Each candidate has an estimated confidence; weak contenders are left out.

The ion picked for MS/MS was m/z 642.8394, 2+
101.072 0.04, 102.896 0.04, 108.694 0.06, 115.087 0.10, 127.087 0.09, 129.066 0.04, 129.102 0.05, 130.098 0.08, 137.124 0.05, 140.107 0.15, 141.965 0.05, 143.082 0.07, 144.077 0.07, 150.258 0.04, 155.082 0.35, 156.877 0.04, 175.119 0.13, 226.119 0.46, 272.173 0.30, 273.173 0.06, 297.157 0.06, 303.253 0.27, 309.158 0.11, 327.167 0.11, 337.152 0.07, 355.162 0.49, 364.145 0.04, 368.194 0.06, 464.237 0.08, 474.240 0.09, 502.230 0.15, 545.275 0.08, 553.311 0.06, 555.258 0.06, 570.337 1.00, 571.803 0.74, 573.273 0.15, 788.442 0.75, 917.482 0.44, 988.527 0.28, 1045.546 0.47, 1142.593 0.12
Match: AAPGAEFAPNK(+56.03)R
Match probability: 90%
Molecular formula: C57H89N17O17
Calculated mass: 1283.6622 Da
Mass error: +1.6 ppm
Species: Homo sapiens
Stretches of unproven order: F7-A8, P9-K11
What each peak is:
101.072 0.04 [GA-CO internal], 102.896 0.04 [?], 108.694 0.06 [?], 115.087 0.10 [a2], 127.087 0.09 [PG-CO internal], 129.066 0.04 [GA internal], 129.102 0.05 [?], 130.098 0.08 [?], 137.124 0.05 [?], 140.107 0.15 [?], 141.965 0.05 [?], 143.082 0.07 [b2], 144.077 0.07 [?], 150.258 0.04 [?], 155.082 0.35 [PG internal], 156.877 0.04 [?], 175.119 0.13 [y1], 226.119 0.46 [APG internal], 272.173 0.30 [?], 273.173 0.06 [?], 297.157 0.06 [b4], 303.253 0.27 [?], 309.158 0.11 [?], 327.167 0.11 [?], 337.152 0.07 [?], 355.162 0.49 [PGAE internal], 364.145 0.04 [?], 368.194 0.06 [b5], 464.237 0.08 [?], 474.240 0.09 [?], 502.230 0.15 [PGAEF internal], 545.275 0.08 [?], 553.311 0.06 [y4-NH3], 555.258 0.06 [?], 570.337 1.00 [y4], 571.803 0.74 [y10 2+], 573.273 0.15 [?], 788.442 0.75 [y6], 917.482 0.44 [y7], 988.527 0.28 [y8], 1045.546 0.47 [y9], 1142.593 0.12 [y10]

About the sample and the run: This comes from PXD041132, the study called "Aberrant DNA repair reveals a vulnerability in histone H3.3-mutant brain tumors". The sample was taken from Homo sapiens. enzyme=trypsin. Acquisition details: instrument Q Exactive HF, fragmentation HCD.